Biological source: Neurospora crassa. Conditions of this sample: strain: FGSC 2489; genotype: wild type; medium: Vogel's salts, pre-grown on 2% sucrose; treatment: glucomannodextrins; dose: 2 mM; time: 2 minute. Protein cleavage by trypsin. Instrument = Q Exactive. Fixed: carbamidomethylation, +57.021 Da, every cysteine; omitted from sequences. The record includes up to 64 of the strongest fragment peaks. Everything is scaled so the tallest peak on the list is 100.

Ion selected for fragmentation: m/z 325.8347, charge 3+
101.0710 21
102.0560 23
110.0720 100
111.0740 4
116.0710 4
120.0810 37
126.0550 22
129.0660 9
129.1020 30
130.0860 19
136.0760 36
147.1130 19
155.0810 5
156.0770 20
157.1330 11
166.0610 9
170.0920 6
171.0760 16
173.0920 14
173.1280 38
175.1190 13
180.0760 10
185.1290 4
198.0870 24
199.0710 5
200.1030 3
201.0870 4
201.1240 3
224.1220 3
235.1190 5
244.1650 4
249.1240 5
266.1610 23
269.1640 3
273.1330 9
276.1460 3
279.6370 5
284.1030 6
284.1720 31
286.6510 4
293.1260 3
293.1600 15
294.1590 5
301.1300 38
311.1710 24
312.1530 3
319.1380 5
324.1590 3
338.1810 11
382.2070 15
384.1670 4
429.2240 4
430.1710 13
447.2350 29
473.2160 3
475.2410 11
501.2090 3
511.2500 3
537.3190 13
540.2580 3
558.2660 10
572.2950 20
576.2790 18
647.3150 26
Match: QSLAEYHK 0.99
Modifications: none | Molecular formula: C43H66N12O14 | Precursor error: +0.1 ppm | Explained intensity: 69% | Protein match: Rho GDP-dissociation inhibitor (rdi-1, Q7RVX7) | Position in protein: 24-31 | Taxon: Neurospora crassa
Ions assigned: 147.1130 = y1 +K, 284.1720 = y2 +H, 447.2350 = y3 +Y, 224.1220 = y3++, 576.2790 = y4 +E, 647.3150 = y5 +A, 324.1590 = y5++, 129.1020 = y1-H2O, 130.0860 = y1-NH3, 266.1610 = y2-H2O, 429.2240 = y3-H2O, 558.2660 = y4-H2O, 279.6370 = y4-H2O++, 198.0870 = b2-H2O, 199.0710 = b2-NH3, 311.1710 = b3-H2O, 312.1530 = b3-NH3, 382.2070 = b4-H2O, 511.2500 = b5-H2O, 101.0710 = a1, 157.1330 = int LA-CO, 173.0920 = int AE-CO, 173.1280 = int SL-CO, 185.1290 = int LA, 201.0870 = int AE, 201.1240 = int SL, 273.1330 = int YH-CO, 301.1300 = int YH, 430.1710 = int EYH, 501.2090 = int AEYH, 102.0560 = imm(E), 110.0720 = imm(H), 136.0760 = imm(Y), 111.0740 = imm(H) isotope